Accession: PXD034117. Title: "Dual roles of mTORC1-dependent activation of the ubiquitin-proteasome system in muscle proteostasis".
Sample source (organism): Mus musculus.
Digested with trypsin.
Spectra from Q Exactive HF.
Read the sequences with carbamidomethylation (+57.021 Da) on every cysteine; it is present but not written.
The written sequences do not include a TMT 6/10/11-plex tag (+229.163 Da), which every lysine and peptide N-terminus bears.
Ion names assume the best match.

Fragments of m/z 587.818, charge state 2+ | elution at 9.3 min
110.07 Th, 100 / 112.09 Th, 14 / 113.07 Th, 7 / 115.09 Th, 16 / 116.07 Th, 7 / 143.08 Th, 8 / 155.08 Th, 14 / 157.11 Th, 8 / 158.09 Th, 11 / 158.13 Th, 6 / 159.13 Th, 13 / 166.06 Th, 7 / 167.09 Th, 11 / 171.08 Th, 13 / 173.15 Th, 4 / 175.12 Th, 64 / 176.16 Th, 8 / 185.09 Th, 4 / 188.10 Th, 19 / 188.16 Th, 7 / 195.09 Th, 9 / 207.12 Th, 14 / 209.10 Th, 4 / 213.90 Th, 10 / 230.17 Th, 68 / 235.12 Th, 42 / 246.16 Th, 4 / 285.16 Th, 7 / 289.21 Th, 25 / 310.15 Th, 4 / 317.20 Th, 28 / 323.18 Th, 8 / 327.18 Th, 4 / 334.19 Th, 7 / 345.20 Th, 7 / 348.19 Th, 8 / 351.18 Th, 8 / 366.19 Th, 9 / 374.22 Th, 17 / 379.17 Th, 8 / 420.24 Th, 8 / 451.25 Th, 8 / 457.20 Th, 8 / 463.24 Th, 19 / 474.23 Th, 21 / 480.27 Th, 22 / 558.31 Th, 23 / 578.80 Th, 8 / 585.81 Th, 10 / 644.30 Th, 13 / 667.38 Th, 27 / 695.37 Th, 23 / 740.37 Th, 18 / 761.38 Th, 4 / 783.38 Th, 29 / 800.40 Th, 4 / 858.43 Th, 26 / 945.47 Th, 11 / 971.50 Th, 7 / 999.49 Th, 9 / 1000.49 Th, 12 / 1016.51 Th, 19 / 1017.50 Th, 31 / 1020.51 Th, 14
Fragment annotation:
H immonium 110.07
R-NH3 immonium 112.09
y1-H2O 157.11
y1-NH3 158.09
y1 175.12
cleaved tag 230.17
y2 246.16
a1 289.21
b1 317.20
b5++ 348.19
y3-NH3 366.19
int. PSGH 379.17
y4-NH3 463.24
y4 480.27
b4 558.31
a5 667.38
b5 695.37
y7 761.38
y8 858.43
Likeliest peptide: SPSGHPHAR, secure, 99%
Intensity explained: 49% | Bonds covered: 6 of 8 | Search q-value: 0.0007 | Neutral mass: 1173.621 Da | Order not fixed by the main ion series: S3-G4, P6-H7